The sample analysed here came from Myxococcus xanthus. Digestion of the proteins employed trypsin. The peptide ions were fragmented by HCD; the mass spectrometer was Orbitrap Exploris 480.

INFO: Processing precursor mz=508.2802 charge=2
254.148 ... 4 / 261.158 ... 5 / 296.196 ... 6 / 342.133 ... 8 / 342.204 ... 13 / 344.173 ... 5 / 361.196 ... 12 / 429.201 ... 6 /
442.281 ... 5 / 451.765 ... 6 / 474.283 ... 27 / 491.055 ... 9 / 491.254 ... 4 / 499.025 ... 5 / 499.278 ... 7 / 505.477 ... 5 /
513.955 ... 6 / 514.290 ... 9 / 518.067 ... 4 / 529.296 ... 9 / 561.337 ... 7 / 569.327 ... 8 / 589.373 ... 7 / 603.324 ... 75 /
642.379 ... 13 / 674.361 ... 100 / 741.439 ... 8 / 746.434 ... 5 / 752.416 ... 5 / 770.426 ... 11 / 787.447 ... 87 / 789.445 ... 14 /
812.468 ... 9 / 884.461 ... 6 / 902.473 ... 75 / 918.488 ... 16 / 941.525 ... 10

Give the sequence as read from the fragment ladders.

The precursor has m/z 508.2802 and charge 2+, which gives a neutral mass of 1014.546 Da.

Start at 19.018 (water plus a proton) and follow the y series from the C-terminus:
y2 361.196: +342.178 = tentatively R + W, order unknown
y3 474.283: +113.087 = L/I
y4 603.324: +129.041 = E
y5 674.361: +71.037 = A
y6 787.447: +113.086 = L/I
y7 902.473: +115.026 = D
Step from the last y ion to MH+: 113.08 = L/I

Sequence with mass gaps: LDLAEL[342.178 Da]. Each L may be isoleucine.

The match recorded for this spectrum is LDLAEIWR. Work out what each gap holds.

WR weighs 342.180, for the gap of 342.178.
Whole peptide: calculated 1014.550 Da, measured 1014.546.

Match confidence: firm, 99%
Fragment ions:
  361.196 y(2)
  474.283 y(3)
  603.324 y(4)
  674.361 y(5)
  787.447 y(6)
  902.473 y(7)
  342.204 b(3)
  344.173 y(2)-NH3
  770.426 y(6)-NH3
  884.461 y(7)-H2O
  499.278 parent-H2O++
  429.201 internal-DLAE